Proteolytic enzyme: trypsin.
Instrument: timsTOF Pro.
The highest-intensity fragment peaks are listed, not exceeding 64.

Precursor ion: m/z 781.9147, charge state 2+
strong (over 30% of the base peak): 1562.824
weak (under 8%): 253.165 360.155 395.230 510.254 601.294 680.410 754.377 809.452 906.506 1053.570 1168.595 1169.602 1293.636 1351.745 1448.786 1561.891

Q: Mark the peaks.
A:
253.165: b2-NH3+
395.230: y3+
510.254: y4+
680.410: b6+
754.377: y6+
809.452: b7+
906.506: b8+
1053.570: b9+
1168.595: b10+
1293.636: y11+
1562.824: parent+

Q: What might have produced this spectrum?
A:
#1 IRPAELEPFDFTK: 0.99

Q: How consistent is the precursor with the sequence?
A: A theoretical m/z of 781.9143 puts the error at +0.5 ppm.

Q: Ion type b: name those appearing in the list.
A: b6, b7, b8, b9 and b10.